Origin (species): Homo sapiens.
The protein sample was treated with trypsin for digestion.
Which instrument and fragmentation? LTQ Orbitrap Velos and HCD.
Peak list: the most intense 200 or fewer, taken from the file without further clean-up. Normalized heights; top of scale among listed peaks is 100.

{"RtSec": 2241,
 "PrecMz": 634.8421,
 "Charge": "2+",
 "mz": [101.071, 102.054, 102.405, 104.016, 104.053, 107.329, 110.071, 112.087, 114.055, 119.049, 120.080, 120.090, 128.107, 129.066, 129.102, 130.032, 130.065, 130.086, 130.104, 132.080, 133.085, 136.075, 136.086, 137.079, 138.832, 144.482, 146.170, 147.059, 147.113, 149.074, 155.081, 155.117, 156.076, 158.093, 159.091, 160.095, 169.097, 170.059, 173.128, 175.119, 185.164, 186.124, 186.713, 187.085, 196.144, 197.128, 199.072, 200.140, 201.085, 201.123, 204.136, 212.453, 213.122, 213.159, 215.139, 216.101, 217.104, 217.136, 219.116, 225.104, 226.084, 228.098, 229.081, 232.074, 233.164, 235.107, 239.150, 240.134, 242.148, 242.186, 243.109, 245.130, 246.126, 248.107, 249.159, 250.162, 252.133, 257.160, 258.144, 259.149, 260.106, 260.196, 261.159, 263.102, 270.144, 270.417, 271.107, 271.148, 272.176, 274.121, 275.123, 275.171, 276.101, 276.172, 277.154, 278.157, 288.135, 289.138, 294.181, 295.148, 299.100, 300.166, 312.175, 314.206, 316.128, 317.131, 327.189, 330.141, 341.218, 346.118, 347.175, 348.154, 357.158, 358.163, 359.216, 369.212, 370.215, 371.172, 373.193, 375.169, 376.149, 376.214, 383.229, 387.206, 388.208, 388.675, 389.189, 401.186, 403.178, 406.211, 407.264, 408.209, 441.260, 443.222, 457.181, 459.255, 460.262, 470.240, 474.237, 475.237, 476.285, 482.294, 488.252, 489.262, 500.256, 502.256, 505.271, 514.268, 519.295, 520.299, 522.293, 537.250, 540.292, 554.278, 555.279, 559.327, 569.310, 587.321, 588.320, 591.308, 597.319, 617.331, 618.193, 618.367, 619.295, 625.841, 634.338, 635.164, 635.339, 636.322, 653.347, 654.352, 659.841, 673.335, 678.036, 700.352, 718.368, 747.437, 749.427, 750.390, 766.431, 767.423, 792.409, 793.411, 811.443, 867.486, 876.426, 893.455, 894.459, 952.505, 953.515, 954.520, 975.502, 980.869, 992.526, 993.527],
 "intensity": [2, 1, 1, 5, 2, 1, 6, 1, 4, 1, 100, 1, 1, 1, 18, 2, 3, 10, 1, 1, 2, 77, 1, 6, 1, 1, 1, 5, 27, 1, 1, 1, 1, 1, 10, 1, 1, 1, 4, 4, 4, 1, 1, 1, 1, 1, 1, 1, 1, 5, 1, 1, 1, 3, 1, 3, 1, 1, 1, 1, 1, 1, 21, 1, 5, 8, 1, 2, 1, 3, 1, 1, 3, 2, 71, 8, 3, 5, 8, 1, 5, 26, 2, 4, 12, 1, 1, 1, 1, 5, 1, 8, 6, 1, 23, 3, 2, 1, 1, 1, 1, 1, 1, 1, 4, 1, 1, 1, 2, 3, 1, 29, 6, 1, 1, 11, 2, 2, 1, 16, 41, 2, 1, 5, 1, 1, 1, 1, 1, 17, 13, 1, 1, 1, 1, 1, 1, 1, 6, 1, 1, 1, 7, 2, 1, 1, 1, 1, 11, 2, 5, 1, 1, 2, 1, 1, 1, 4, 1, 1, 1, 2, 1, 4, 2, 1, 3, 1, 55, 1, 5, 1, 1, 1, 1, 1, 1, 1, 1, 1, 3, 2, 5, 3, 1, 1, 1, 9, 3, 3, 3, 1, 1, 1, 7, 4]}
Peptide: YIVTC(pam)VIMQK, high
PTMs: propionamide on C5
Calculated monoisotopic mass: 1267.6669 Da
Error: +2.2 ppm
Backbone bonds with an ion: 8 of 9
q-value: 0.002
Protein's organism: Homo sapiens
Neutral mass: 1267.670 Da
Matched peaks: imm(Y) (136.08); a2 (249.16); y1 (147.11); b2 (277.15); y1-H2O (129.10); y3 (406.21); internal VTC(pam) (375.17); y4 (519.30); y1-NH3 (130.09); y7 (893.46); y2-NH3 (258.14); a2 M+1 (250.16); y2 (275.17); y8 (992.53); y8-NH3++ (488.25); internal VTC(pam)-H2O (357.16); internal VTC(pam)V (474.24); imm(Y) M+1 (137.08); internal C(pam)VI (387.21); y6 (792.41); y2-H2O (257.16); y5 (618.37); y8 M+1 (993.53); y7 M+1 (894.46); b2 M+1 (278.16); y6 M+1 (793.41); y4 M+1 (520.30); imm(Q) (101.07); imm(M) (104.05); internal IMQ (373.19); internal IVT (314.21); y2 M+1 (276.17); internal C(pam)VI M+1 (388.21); y2-NH3 M+1 (259.15); internal VTC(pam)-H2O M+1 (358.16); y7-NH3 (876.43); b6 (750.39); b4-H2O (459.26); internal VTC(pam)V M+1 (475.24); y8-NH3 (975.50)